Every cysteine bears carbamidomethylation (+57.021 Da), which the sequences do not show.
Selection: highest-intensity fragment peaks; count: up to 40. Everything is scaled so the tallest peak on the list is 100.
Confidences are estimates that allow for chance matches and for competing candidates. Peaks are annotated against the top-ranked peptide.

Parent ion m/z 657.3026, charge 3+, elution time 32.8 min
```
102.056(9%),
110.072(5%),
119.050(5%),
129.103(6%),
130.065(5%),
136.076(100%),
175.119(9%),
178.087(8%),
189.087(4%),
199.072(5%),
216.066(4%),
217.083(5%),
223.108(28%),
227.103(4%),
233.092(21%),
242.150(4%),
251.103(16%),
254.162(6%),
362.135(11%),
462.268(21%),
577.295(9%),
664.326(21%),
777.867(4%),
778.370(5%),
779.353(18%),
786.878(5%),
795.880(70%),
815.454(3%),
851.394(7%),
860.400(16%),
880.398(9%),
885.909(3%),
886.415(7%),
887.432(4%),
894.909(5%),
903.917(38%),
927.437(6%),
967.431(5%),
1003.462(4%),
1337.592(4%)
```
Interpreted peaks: 175.119 = y_1 +R, 462.268 = y_4 +SSL, 577.295 = y_5 +D, 664.326 = y_6 +S, 779.353 = y_7 +D, 880.398 = y_8 +T, 967.431 = y_9 +S, 1337.592 = y_12 +PWS, 795.880 = y_14²⁺ +PR, 860.400 = y_15²⁺ +E, 903.917 = y_16²⁺ +S, 251.103 = b_2 +YS, 1003.462 = b_8, 786.878 = y_14-H2O²⁺, 851.394 = y_15-H2O²⁺, 894.909 = y_16-H2O²⁺, 233.092 = b_2-H2O, 362.135 = b_3-H2O, 223.108 = a_2, 189.087 = internal-ST, 199.072 = internal-SE-H2O, 217.083 = internal-SE, 227.103 = internal-EP, 254.162 = internal-PR, 102.056 = Imm-E, 136.076 = Imm-Y
Interpretation: YSEPRPWSSTDSDSSLR - very high
Chemical formula: C83H124N24O32; Calculated monoisotopic mass: 1968.8813 Da; Mass error: +2.3 ppm; Backbone bonds with an ion: 11 of 16; From protein: R3H domain-containing protein 1 (R3HDM1, Q15032); Organism: Homo sapiens; Measured neutral mass: 1968.886 Da

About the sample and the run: Organism of origin: Homo sapiens. Sample conditions: strain: HEK293T; medium: DMEM with 10% fetal calf serum and 2 mM glutamine; method: Q Exactive, HCD, label-free. enzyme=trypsin. How were the ions fragmented? By HCD.